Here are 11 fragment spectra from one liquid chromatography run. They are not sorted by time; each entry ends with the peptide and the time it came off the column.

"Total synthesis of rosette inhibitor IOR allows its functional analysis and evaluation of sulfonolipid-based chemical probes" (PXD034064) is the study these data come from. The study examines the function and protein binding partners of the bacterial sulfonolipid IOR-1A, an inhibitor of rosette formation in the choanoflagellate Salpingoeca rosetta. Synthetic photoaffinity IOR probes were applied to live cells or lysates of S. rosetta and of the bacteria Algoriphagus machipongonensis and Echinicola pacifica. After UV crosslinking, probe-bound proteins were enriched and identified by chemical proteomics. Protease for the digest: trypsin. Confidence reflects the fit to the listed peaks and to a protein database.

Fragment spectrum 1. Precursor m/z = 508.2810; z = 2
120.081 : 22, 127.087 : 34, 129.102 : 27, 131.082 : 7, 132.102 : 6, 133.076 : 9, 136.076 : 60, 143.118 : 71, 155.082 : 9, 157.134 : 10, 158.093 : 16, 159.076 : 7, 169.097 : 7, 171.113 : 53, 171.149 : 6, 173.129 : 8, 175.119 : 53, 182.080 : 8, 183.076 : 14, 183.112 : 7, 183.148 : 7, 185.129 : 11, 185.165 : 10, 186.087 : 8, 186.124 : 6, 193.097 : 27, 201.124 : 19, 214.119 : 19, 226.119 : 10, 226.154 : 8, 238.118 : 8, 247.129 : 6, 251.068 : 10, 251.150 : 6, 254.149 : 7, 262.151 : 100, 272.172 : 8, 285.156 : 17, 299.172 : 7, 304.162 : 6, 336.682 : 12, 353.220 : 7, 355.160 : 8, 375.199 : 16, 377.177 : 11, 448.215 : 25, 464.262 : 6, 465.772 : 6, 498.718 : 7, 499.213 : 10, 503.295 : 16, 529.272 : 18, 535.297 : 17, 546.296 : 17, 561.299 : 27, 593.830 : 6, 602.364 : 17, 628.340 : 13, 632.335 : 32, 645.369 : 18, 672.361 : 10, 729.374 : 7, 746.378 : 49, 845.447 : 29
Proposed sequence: AVVNAIADSR 99%
Fragment ions: y_1+ at 175.119, y_2+ at 262.151, y_3+ at 377.177, y_4+ at 448.215, y_5+ at 561.299, y_6+ at 632.335, y_7+ at 746.378, y_8+ at 845.447, b_2+ at 171.113, y_1-NH3+ at 158.093, a_2+ at 143.118, internal AI-CO at 157.134, internal AI at 185.129, internal NA at 186.087, internal VN-CO at 186.124, internal VN at 214.119, internal VNA at 285.156, internal NAI at 299.172
RT (min): 35.9

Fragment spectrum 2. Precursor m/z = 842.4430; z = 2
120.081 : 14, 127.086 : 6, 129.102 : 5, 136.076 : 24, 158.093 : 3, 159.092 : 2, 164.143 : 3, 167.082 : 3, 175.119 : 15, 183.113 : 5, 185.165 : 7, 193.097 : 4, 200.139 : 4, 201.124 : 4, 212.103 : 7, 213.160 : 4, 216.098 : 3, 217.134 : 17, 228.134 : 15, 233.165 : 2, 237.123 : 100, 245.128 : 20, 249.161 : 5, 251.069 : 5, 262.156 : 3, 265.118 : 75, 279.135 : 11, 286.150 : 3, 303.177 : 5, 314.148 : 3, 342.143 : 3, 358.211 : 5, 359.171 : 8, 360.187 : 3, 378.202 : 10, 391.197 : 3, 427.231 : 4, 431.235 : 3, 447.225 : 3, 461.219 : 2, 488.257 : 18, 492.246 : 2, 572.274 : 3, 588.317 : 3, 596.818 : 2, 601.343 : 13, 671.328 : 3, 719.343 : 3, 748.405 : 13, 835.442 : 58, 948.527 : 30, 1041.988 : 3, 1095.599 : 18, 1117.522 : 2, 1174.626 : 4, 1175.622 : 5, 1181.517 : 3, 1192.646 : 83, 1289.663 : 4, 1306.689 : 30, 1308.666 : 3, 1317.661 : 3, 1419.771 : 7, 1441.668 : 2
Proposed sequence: TYINPFISFIGQGAR 99%
Fragment ions: y_1+ at 175.119, y_3+ at 303.177, y_4+ at 431.235, y_5+ at 488.257, y_6+ at 601.343, y_7+ at 748.405, y_8+ at 835.442, y_9+ at 948.527, y_10+ at 1095.599, y_11+ at 1192.646, y_12+ at 1306.689, y_13+ at 1419.771, b_2+ at 265.118, b_3+ at 378.202, b_4+ at 492.246, y_1-NH3+ at 158.093, y_3-NH3+ at 286.150, y_11-H2O+ at 1174.626, y_11-NH3+ at 1175.622, y_11-NH3++ at 588.317, y_12-NH3+ at 1289.663, b_3-H2O+ at 360.187, b_5-NH3+ at 572.274, b_6-NH3+ at 719.343, a_2+ at 237.123, internal IS-H2O at 183.113, internal IN-CO at 200.139, internal IS at 201.124, internal NP at 212.103, internal PF-CO at 217.134, internal IN at 228.134, internal PF at 245.128, internal GQGA at 314.148, internal PFI at 358.211, internal NPF at 359.171, internal YIN at 391.197, immonium F at 120.081, immonium Y at 136.076
RT (min): 85.2

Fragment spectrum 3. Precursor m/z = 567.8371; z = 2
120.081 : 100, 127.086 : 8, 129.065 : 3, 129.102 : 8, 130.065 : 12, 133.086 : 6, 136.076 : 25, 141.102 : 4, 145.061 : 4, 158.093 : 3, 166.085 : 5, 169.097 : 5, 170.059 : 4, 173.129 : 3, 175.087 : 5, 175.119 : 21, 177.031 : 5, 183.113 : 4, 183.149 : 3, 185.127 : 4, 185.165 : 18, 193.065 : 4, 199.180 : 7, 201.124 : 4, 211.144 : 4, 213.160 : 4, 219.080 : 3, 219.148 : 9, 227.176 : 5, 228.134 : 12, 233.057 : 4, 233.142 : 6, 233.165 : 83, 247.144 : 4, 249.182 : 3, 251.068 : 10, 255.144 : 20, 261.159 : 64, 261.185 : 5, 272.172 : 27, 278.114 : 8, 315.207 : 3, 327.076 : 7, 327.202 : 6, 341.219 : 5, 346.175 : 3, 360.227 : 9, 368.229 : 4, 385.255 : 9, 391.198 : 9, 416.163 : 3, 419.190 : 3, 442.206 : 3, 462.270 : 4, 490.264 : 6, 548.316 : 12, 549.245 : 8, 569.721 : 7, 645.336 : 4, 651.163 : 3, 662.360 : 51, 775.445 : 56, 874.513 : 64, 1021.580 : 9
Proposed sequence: LFVINYLPR 99%
Fragment ions: y_1+ at 175.119, y_2+ at 272.172, y_3+ at 385.255, y_4+ at 548.316, y_5+ at 662.360, y_6+ at 775.445, y_7+ at 874.513, y_8+ at 1021.580, b_2+ at 261.159, b_3+ at 360.227, y_1-NH3+ at 158.093, y_2-NH3+ at 255.144, y_3-NH3+ at 368.229, y_5-NH3+ at 645.336, a_2+ at 233.165, internal LP-CO at 183.149, internal VI-CO at 185.165, internal LP at 211.144, internal VI at 213.160, internal FV-CO at 219.148, internal IN at 228.134, internal FV at 247.144, internal NY at 278.114, internal VIN at 327.202, internal INY at 391.198, internal VINY at 490.264, immonium F at 120.081, immonium Y at 136.076
RT (min): 74.2

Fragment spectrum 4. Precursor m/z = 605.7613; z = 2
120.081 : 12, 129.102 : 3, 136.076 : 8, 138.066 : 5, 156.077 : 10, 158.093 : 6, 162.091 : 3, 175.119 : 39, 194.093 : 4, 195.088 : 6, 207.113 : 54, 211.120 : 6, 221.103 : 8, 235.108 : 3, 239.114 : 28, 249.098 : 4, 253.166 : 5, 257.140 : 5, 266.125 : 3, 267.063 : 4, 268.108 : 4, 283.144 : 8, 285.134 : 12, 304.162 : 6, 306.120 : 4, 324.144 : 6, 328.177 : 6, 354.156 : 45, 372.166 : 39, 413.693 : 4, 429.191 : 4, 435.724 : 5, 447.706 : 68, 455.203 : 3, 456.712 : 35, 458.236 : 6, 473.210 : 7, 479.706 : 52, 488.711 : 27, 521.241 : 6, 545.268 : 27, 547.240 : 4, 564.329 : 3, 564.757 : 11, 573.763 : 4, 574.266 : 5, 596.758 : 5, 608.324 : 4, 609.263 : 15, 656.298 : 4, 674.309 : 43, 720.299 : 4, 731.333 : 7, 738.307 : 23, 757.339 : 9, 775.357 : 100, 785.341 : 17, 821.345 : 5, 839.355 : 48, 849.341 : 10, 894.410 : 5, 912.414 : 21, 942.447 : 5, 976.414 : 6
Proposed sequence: SFHTESAM(+15.99)ER 99%
Fragment ions: y_1+ at 175.119, y_2+ at 304.162, y_5+ at 609.263, y_6+ at 738.307, y_7+ at 839.355, y_8+ at 976.414, y_8++ at 488.711, b_2+ at 235.108, b_3+ at 372.166, b_4+ at 473.210, y_1-NH3+ at 158.093, y_4-CH4SO+ at 458.236, y_5-CH4SO+ at 545.268, y_6-CH4SO+ at 674.309, y_6-H2O+ at 720.299, y_7-CH4SO+ at 775.357, y_7-H2O+ at 821.345, y_8-CH4SO+ at 912.414, y_8-CH4SO++ at 456.712, y_8-H2O++ at 479.706, b_3-H2O+ at 354.156, b_4-H2O+ at 455.203, a_2+ at 207.113, precursor-CH4SO++ at 573.763, precursor-H2O++ at 596.758, internal HT-CO at 211.120, internal HT-H2O at 221.103, internal HT at 239.114, internal FH-CO at 257.140, internal FH at 285.134, immonium F at 120.081, precursor-CH4SO++ 13C at 574.266
RT (min): 17.4

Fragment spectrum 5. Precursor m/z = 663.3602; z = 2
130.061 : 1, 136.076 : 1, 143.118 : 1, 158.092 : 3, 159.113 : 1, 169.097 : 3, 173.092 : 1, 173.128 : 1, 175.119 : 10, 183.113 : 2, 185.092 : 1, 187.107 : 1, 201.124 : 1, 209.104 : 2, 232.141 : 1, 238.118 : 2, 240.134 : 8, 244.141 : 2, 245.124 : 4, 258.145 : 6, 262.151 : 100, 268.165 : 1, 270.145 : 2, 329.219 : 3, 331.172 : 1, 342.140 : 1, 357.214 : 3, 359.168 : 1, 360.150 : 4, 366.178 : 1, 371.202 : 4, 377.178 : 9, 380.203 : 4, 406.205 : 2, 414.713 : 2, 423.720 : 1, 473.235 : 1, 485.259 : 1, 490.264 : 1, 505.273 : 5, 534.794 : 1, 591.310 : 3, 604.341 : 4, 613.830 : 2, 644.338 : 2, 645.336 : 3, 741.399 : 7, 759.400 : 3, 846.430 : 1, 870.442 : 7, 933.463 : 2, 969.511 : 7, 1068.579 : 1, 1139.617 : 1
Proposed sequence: VSAVVEHVVSGSR 99%
Fragment ions: y_1+ at 175.119, y_2+ at 262.151, y_4+ at 406.205, y_5+ at 505.273, y_6+ at 604.341, y_7+ at 741.399, y_7++ at 371.202, y_8+ at 870.442, y_9+ at 969.511, y_9++ at 485.259, y_10+ at 1068.579, y_10++ at 534.794, y_11+ at 1139.617, y_12++ at 613.830, b_2+ at 187.107, b_3+ at 258.145, b_4+ at 357.214, y_1-NH3+ at 158.092, y_2-H2O+ at 244.141, y_2-NH3+ at 245.124, b_2-H2O+ at 169.097, b_3-H2O+ at 240.134, a_2+ at 159.113, a_4+ at 329.219, internal VEH at 366.178
RT (min): 35.8

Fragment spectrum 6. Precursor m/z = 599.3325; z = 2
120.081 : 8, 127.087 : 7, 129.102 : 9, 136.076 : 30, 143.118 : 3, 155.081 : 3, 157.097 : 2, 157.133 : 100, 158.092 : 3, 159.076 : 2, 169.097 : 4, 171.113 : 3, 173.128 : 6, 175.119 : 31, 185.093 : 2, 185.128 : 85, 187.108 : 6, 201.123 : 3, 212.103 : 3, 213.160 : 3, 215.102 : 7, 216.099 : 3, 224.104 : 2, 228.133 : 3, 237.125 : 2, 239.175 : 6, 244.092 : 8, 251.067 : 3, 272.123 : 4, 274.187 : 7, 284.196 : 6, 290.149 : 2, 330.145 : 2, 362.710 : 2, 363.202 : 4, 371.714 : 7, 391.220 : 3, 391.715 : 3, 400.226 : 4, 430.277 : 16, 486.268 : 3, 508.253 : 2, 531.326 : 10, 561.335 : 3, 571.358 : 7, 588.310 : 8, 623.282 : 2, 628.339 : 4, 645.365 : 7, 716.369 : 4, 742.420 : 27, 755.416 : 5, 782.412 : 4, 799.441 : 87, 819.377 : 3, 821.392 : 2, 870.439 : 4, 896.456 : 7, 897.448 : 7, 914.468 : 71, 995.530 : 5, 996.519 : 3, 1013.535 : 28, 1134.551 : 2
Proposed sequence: ALVDGPNTGVVR 99%
Fragment ions: y_1+ at 175.119, y_2+ at 274.187, y_4+ at 430.277, y_5+ at 531.326, y_6+ at 645.365, y_7+ at 742.420, y_7++ at 371.714, y_8+ at 799.441, y_8++ at 400.226, y_9+ at 914.468, y_10+ at 1013.535, b_2+ at 185.128, b_3+ at 284.196, y_1-NH3+ at 158.092, y_6-NH3+ at 628.339, y_7-H2O++ at 362.710, y_7-NH3++ at 363.202, y_8-NH3+ at 782.412, y_8-H2O++ at 391.220, y_8-NH3++ at 391.715, y_9-H2O+ at 896.456, y_9-NH3+ at 897.448, y_10-H2O+ at 995.530, a_2+ at 157.133, internal GP-CO at 127.087, internal GV-CO at 129.102, internal GP at 155.081, internal GV at 157.097, internal TG at 159.076, internal VD-CO at 187.108, internal PN at 212.103, internal LV at 213.160, internal VD at 215.102, internal NT at 216.099, internal VDG at 272.123
RT (min): 45.8

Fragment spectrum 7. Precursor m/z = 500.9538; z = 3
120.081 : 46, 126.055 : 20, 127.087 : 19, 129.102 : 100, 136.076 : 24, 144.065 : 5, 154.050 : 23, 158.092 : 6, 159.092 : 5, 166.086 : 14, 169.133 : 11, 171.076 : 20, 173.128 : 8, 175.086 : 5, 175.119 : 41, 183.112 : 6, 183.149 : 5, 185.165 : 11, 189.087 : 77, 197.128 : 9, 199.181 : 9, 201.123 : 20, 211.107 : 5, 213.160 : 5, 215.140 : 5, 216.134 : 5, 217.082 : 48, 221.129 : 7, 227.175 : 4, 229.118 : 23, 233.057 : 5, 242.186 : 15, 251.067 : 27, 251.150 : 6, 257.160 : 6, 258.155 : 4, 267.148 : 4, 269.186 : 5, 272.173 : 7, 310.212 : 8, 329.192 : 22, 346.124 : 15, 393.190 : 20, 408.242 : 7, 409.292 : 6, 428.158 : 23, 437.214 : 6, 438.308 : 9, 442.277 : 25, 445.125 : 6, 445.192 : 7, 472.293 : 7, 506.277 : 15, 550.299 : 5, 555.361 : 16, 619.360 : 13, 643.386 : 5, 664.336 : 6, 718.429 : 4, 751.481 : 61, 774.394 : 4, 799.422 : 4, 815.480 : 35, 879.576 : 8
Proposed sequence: SEEVIKPVLIAM(+15.99)R 99%
Fragment ions: y_1+ at 175.119, y_3+ at 393.190, y_4+ at 506.277, y_5+ at 619.360, y_6+ at 718.429, y_7+ at 815.480, y_7++ at 408.242, y_8++ at 472.293, b_2+ at 217.082, b_3+ at 346.124, b_4+ at 445.192, y_1-NH3+ at 158.092, y_2-CH4SO+ at 258.155, y_3-CH4SO+ at 329.192, y_4-CH4SO+ at 442.277, y_5-CH4SO+ at 555.361, y_7-CH4SO+ at 751.481, y_8-CH4SO+ at 879.576, a_2+ at 189.087, internal PVL at 310.212, internal VIKP at 438.308
RT (min): 52.8

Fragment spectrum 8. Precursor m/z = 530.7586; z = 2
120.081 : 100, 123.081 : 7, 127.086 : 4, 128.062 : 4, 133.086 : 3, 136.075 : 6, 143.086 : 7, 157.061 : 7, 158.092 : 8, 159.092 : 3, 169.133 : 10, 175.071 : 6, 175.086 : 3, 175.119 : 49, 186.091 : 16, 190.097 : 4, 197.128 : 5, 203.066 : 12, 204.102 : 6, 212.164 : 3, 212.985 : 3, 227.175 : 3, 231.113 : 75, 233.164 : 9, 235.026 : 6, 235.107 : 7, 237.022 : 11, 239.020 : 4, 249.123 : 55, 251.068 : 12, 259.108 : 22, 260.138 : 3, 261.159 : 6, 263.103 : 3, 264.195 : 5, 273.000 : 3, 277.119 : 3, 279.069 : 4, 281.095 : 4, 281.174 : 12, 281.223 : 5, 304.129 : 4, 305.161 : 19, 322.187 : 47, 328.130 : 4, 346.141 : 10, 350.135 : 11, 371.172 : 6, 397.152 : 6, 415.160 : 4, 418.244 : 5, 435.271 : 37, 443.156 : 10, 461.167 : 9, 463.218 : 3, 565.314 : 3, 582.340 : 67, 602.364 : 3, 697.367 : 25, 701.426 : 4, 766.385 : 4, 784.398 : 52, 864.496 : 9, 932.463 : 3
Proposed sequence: EFSDFLFR 99%
Fragment ions: y_1+ at 175.119, y_2+ at 322.187, y_3+ at 435.271, y_4+ at 582.340, y_5+ at 697.367, y_6+ at 784.398, b_2+ at 277.119, y_1-NH3+ at 158.092, y_2-NH3+ at 305.161, y_3-NH3+ at 418.244, y_4-NH3+ at 565.314, y_6-H2O+ at 766.385, b_2-H2O+ at 259.108, b_3-H2O+ at 346.141, b_4-H2O+ at 461.167, a_2+ at 249.123, internal SD-CO at 175.071, internal SD at 203.066, internal FL-CO at 233.164, internal FS at 235.107, internal FL at 261.159, internal DF at 263.103, internal FSD at 350.135, internal SDFL at 463.218, immonium F at 120.081
RT (min): 75.5

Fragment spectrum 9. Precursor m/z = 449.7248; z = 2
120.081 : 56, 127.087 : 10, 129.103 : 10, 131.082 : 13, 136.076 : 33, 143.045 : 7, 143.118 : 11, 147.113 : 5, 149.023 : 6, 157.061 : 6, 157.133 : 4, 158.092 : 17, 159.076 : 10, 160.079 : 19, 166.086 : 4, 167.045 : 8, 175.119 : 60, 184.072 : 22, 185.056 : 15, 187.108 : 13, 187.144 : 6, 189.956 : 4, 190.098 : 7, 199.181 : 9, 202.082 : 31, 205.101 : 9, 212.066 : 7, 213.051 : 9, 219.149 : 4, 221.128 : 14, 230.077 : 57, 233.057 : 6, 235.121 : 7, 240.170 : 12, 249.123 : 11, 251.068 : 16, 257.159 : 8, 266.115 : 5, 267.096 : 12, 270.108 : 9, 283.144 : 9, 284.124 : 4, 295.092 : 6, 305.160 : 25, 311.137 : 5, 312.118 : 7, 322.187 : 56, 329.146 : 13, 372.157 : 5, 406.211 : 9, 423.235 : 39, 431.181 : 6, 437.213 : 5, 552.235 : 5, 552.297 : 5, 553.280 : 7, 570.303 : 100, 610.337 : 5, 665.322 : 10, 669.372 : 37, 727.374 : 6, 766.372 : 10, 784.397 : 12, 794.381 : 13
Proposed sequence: NDVFTFR 99%
Fragment ions: y_1+ at 175.119, y_2+ at 322.187, y_3+ at 423.235, y_4+ at 570.303, y_5+ at 669.372, y_6+ at 784.397, b_2+ at 230.077, b_3+ at 329.146, y_1-NH3+ at 158.092, y_2-NH3+ at 305.160, y_3-NH3+ at 406.211, y_4-H2O+ at 552.297, y_4-NH3+ at 553.280, b_2-H2O+ at 212.066, b_2-NH3+ at 213.051, b_3-H2O+ at 311.137, b_3-NH3+ at 312.118, a_2+ at 202.082, internal FT-CO at 221.128, internal FT at 249.123, immonium F at 120.081
RT (min): 54.4

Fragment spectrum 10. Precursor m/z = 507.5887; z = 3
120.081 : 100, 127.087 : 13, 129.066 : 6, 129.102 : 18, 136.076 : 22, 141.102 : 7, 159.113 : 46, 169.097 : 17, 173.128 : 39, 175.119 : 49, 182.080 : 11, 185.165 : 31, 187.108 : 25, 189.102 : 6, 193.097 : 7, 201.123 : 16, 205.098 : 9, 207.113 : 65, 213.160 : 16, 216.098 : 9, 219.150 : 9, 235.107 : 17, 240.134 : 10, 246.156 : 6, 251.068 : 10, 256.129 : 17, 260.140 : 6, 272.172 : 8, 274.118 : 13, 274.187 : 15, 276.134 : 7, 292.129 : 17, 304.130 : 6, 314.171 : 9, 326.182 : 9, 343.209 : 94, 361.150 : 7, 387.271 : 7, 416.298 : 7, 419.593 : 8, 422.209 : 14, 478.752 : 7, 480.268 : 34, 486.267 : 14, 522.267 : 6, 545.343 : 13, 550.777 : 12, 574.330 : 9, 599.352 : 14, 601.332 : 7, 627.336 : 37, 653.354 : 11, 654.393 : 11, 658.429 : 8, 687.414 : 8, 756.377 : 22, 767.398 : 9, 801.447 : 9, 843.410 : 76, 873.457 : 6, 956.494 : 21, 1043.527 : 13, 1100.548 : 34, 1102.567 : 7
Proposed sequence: VSSFGSLSEFHPAR 99%
Fragment ions: y_1+ at 175.119, y_2+ at 246.156, y_3+ at 343.209, y_4+ at 480.268, y_5+ at 627.336, y_5++ at 314.171, y_6+ at 756.377, y_7+ at 843.410, y_7++ at 422.209, y_8+ at 956.494, y_8++ at 478.752, y_9+ at 1043.527, y_9++ at 522.267, y_10+ at 1100.548, y_10++ at 550.777, b_2+ at 187.108, y_3-NH3+ at 326.182, b_2-H2O+ at 169.097, b_3-H2O+ at 256.129, a_2+ at 159.113, internal SL-CO at 173.128, internal SL at 201.123, internal FG at 205.098, internal SF-CO at 207.113, internal SF at 235.107, internal SFG-H2O at 274.118, internal SFG at 292.129, immonium F at 120.081
RT (min): 53.3

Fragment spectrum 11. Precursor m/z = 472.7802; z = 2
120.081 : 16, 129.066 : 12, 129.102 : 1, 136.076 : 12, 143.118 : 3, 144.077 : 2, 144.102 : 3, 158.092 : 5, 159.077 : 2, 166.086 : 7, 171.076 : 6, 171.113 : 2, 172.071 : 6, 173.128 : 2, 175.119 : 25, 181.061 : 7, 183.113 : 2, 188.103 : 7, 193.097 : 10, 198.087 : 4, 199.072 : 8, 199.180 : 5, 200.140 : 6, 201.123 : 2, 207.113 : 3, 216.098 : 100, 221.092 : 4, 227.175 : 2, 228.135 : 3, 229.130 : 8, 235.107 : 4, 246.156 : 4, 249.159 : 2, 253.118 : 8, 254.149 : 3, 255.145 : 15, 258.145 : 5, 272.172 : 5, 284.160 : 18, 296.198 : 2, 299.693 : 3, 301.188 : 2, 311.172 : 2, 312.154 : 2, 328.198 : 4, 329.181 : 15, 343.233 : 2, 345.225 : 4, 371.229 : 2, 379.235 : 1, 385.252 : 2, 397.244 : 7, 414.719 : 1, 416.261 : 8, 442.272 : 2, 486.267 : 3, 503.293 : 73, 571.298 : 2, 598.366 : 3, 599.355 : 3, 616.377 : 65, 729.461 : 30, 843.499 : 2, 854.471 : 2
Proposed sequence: TNIISAVAR 99%
Fragment ions: y_1+ at 175.119, y_2+ at 246.156, y_3+ at 345.225, y_4+ at 416.261, y_5+ at 503.293, y_6+ at 616.377, y_7+ at 729.461, y_8+ at 843.499, b_2+ at 216.098, b_3+ at 329.181, y_1-NH3+ at 158.092, y_2-NH3+ at 229.130, y_3-NH3+ at 328.198, y_5-NH3+ at 486.267, y_6-H2O+ at 598.366, y_6-NH3+ at 599.355, b_2-H2O+ at 198.087, b_2-NH3+ at 199.072, b_3-H2O+ at 311.172, b_3-NH3+ at 312.154, a_2+ at 188.103, a_3+ at 301.188, internal AV-CO at 143.118, internal SA at 159.077, internal AV at 171.113, internal IS-CO at 173.128, internal IS-H2O at 183.113, internal II-CO at 199.180, internal NI-CO at 200.140, internal IS at 201.123, internal II at 227.175, internal NI at 228.135, internal SAV at 258.145, internal ISAV at 371.229
RT (min): 47.0